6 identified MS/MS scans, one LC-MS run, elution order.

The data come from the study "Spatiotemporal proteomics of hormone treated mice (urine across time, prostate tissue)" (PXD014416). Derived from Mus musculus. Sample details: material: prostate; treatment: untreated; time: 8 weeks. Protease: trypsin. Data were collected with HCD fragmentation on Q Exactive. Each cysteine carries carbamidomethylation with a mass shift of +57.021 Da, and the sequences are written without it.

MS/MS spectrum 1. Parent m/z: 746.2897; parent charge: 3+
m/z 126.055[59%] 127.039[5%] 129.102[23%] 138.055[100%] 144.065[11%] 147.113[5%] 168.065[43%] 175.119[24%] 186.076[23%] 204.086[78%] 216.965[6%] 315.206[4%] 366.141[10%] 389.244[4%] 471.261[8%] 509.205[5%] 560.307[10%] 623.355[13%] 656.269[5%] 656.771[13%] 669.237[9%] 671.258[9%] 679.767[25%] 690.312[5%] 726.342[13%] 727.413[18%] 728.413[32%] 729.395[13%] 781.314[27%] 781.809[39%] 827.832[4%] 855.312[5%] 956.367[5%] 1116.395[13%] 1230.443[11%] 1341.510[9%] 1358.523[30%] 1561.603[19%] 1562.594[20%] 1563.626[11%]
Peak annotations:
mz,ion
147.113,y1
509.205,y4
669.237,y5
855.312,y6
956.367,y7
1116.395,y8
1230.443,y9
690.312,b5
129.102,y1-H2O
138.055,HexNAc fragment
144.065,HexNAc fragment
168.065,HexNAc-2H2O
186.076,HexNAc-H2O
204.086,HexNAc
366.141,HexHexNAc
679.767,Y0(2+)
781.314,Y1(2+)
1358.523,Y0
1561.603,Y1
781.809,Y1(2+) M+1
1562.594,Y1 M+1
Proposed sequence: KNCTWCSCDK carrying about 876 Da of N-glycan of unsettled composition, taking the precursor as the M+2 isotope peak [highly likely, 90%]

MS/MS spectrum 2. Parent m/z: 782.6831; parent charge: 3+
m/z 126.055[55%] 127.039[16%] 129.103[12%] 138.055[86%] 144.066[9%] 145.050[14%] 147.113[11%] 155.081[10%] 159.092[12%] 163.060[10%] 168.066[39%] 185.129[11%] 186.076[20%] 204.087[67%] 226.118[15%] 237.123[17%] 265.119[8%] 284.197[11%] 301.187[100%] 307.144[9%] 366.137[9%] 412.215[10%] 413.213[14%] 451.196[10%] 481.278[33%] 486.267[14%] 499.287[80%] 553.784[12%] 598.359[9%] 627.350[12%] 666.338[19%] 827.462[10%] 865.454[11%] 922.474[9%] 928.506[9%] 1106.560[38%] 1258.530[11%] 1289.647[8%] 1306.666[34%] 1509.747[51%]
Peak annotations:
mz,ion
147.113,y1
413.213,y3
627.350,y5
827.462,y7
928.506,y8
265.119,b2
129.103,y1-H2O
237.123,a2
138.055,HexNAc fragment
144.066,HexNAc fragment
168.066,HexNAc-2H2O
186.076,HexNAc-H2O
204.087,HexNAc
366.137,HexHexNAc
1306.666,Y0
1509.747,Y1
Proposed sequence: TYNTSITIHEK with an N-glycan of about 1038 Da, composition not settled, taking the precursor as the M+1 isotope peak [highly likely, 90%]

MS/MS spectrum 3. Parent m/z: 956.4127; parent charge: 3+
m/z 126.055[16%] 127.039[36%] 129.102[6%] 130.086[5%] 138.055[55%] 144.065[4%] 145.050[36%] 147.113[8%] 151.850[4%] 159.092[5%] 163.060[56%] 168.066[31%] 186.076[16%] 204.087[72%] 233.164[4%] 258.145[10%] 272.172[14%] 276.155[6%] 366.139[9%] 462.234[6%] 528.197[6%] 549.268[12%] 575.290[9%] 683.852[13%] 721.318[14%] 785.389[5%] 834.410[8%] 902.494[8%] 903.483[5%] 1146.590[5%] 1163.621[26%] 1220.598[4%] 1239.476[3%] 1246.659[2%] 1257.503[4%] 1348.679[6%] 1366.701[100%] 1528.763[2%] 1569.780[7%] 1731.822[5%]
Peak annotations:
mz,ion
147.113,y1
575.290,y5
903.483,y8
129.102,y1-H2O
130.086,y1-NH3
785.389,y7-NH3
233.164,a2
138.055,HexNAc fragment
144.065,HexNAc fragment
168.066,HexNAc-2H2O
186.076,HexNAc-H2O
204.087,HexNAc
366.139,HexHexNAc
528.197,Hex2HexNAc
683.852,Y1(2+)
1163.621,Y0
1366.701,Y1
1569.780,Y2
1731.822,Y3
258.145,internal ISG
Proposed sequence: IFTN[Glycan:HexNAc2Hex8]ISGHFK at M+1 [highly likely, 90%]

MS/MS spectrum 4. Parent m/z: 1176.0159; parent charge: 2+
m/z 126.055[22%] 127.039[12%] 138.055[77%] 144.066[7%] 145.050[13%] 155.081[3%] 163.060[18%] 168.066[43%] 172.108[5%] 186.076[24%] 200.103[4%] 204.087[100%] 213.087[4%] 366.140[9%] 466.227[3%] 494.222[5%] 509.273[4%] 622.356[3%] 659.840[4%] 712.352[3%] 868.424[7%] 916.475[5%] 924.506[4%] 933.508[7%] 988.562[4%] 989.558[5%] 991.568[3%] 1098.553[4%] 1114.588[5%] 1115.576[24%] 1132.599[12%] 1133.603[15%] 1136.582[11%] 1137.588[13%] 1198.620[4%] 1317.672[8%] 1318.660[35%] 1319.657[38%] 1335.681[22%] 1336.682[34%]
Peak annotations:
mz,ion
509.273,y4
622.356,y5
933.508,y8
200.103,b2
916.475,y8-NH3
494.222,b5-NH3
868.424,b8-NH3
172.108,a2
138.055,HexNAc fragment
144.066,HexNAc fragment
168.066,HexNAc-2H2O
186.076,HexNAc-H2O
204.087,HexNAc
366.140,HexHexNAc
1132.599,Y0
1335.681,Y1
213.087,internal PD
1133.603,Y0 M+1
1336.682,Y1 M+1
Proposed sequence: QAPDVLN[Glycan:HexNAc2Hex5]FTK at M+2 [highly likely, 90%]

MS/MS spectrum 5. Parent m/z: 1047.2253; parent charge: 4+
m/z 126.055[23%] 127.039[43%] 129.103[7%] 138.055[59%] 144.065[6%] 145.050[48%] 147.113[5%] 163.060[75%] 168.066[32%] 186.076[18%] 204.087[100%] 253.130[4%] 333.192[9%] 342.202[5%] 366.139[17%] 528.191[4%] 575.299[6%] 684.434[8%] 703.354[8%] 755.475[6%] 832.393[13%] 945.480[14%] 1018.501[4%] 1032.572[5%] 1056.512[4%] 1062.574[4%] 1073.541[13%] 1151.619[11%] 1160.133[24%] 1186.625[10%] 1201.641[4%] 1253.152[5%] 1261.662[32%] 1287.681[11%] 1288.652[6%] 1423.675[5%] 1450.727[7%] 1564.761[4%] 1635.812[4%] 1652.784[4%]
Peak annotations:
mz,ion
147.113,y1
333.192,y2
575.299,y4
703.354,y5
832.393,y6
945.480,y7
1073.541,y8
1186.625,y9
1287.681,y10
1450.727,y11
1564.761,y12
1635.812,y13
684.434,b6
755.475,b7
1032.572,b9
129.103,y1-H2O
1056.512,y8-NH3
138.055,HexNAc fragment
144.065,HexNAc fragment
168.066,HexNAc-2H2O
186.076,HexNAc-H2O
204.087,HexNAc
366.139,HexHexNAc
528.191,Hex2HexNAc
1160.133,Y0(2+)
1261.662,Y1(2+)
342.202,internal IEV
Proposed sequence: KITIEVAN[Glycan:HexNAc2Hex9]YTLQLEQNQWK at M+2 [highly likely, 90%]

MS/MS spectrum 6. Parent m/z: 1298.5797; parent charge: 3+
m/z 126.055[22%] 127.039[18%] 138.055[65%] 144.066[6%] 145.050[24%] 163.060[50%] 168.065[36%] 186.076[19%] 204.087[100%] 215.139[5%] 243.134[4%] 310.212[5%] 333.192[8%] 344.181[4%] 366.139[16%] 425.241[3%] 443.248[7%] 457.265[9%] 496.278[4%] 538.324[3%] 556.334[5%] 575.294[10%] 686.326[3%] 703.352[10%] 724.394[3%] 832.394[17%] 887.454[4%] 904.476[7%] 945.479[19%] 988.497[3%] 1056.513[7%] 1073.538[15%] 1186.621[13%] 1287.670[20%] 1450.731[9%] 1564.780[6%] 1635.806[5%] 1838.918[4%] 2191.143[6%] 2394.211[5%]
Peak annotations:
mz,ion
333.192,y2
575.294,y4
703.352,y5
832.394,y6
945.479,y7
1073.538,y8
1186.621,y9
1287.670,y10
1450.731,y11
1564.780,y12
1635.806,y13
215.139,b2
457.265,b4
556.334,b5
904.476,b8
686.326,y5-NH3
1056.513,y8-NH3
310.212,b3-H2O
538.324,b5-H2O
724.394,b7-NH3
887.454,b8-NH3
988.497,b9-NH3
138.055,HexNAc fragment
144.066,HexNAc fragment
168.065,HexNAc-2H2O
186.076,HexNAc-H2O
204.087,HexNAc
366.139,HexHexNAc
2191.143,Y0
2394.211,Y1
243.134,internal IE
344.181,internal TIE
443.248,internal TIEV
Proposed sequence: ITIEVANYTLQLEQNQWK, glycosylated (about 1703 Da of glycan, composition uncertain) [highly likely, 90%]